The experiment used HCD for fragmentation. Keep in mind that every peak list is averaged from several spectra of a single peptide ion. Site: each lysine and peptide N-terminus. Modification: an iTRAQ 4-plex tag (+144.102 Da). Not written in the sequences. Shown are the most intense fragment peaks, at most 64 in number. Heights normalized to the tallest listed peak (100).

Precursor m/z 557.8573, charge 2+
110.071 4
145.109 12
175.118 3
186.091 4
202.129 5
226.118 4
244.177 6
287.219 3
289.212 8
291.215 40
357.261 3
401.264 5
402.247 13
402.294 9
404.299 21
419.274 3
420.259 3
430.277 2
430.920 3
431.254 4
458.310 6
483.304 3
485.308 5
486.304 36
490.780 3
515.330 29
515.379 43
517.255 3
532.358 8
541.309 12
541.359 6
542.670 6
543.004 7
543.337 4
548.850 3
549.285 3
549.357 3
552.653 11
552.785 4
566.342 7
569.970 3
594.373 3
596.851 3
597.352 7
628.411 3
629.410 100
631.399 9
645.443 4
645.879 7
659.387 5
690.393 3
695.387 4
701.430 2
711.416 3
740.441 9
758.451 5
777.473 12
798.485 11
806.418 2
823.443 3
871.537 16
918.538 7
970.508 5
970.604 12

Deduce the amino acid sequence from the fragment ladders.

Precursor at m/z 557.8573 and 2+, hence neutral mass 1113.700 Da.

Starting from water plus a proton (19.018), the y series reads from the C-terminus:
y1 291.215: +272.197 = K(+144.10)
y2 404.299: +113.084 = L/I
y3 532.358: +128.059 = Q
y4 629.410: +97.052 = P
y5 758.451: +129.041 = E
y6 871.537: +113.086 = L/I
What is left from the last y ion to MH+: 243.17 = V with the terminal +144.10

b series, N-terminal residue first, counted from a proton (1.007):
b1 244.177: +243.170 = V with the terminal +144.10
b2 357.261: +113.084 = L/I
b3 486.304: +129.043 = E
b5 711.416: +225.112 = a gap (could be P + Q, in either order)
From the last b ion to the whole peptide (MH+, less water): 385.28 = a gap (could be K(+144.10) + L/I, in either order)

Result: VLEPQIK, 1113.700 Da (calculated). The steps do not tell L from I, so the letters chosen there are not shown by the ladders.

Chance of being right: 99%
What each peak is:
y1 291.215
y2 404.299
y3 532.358
y4 629.410
y5 758.451
y6 871.537
b1 244.177
b2 357.261
b3 486.304
b5 711.416
y3-NH3 515.330
y5-H2O 740.441
a3 458.310
p-H2O^2 548.850
PQ internal 226.118
intact tag 145.109
p-H2O^2 13C 549.357